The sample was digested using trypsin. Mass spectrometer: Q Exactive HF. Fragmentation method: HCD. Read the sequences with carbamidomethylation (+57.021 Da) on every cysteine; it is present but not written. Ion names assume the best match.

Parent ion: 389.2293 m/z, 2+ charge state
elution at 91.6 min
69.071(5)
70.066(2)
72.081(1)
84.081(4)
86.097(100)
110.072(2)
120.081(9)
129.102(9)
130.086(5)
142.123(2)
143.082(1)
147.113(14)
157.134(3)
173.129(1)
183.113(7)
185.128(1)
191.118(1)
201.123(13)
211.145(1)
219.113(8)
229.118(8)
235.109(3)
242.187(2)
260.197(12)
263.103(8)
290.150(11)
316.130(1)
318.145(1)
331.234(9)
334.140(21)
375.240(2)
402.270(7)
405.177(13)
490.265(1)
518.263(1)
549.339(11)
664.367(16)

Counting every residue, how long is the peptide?
Peptide length = 7 residues.

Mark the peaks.
86.097: Imm-L/I; 334.140: int. DFA; 664.367: y6; 147.113: y1; 405.177: int. DFAA; 201.123: a2; 260.197: y2; 290.150: int. FAA; 549.339: y5; 120.081: Imm-F; 331.234: y3; 129.102: y1-H2O; 229.118: b2; 219.113: int. FA; 263.103: int. DF; 402.270: y4; 130.086: y1-NH3; 84.081: Imm-K-NH3; 157.134: int. AL-CO; 235.109: int. DF-CO; 242.187: y2-H2O; 191.118: int. FA-CO; 518.263: b5; 490.265: a5; 185.128: int. AL; 143.082: int. AA

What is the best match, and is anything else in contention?
IDFAALK
Confidence: very high

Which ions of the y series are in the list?
y1, y2, y3, y4, y5 and y6.